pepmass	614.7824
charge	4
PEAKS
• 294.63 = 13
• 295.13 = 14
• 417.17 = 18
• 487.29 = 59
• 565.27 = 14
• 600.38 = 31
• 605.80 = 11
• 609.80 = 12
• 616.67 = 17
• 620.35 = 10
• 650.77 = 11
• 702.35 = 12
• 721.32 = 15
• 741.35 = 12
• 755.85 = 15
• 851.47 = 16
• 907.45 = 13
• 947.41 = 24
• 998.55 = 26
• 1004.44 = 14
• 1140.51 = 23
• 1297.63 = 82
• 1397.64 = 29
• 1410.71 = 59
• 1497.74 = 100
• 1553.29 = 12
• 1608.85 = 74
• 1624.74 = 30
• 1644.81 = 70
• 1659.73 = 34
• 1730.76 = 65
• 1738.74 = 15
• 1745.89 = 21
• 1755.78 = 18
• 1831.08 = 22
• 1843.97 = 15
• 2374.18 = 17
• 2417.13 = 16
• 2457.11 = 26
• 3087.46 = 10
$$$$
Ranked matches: {"HAQHNLMDGYC[+57.0215]MFNHLAVAAR": "probable"}
Mods: carbamidomethylation on C11
Monoisotopic mass: 2455.1096 Da
Precursor error: -3.7 ppm
Intensity explained: 23%
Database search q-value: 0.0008
Protein: Protein deacetylase HDAC6 (Hdac6, Q9Z2V5)
Observed mass: 2455.100 Da
Cleavage: one end was not made by the enzyme
Stretches of unproven order: H1-N5, Y10-M12, N14-H15, A17-R21
Identified fragments:
b5++	294.63
y5+	487.29
y6+	600.38
y8+	851.47
b8+	947.41
y9+	998.55
b9+	1004.44
y14+	1624.74
y15-NH3+	1738.74
y15+	1755.78

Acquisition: Taxon: Mus musculus. Conditions of this sample: material: sperm from caudal epididymis; time: 8 weeks old; multiplexed genotypes: Tmem232 knockout and wild type. Digest: trypsin. These spectra were measured on timsTOF Pro. Where isotope peaks gave a fragment's charge, it was converted to its singly charged m/z.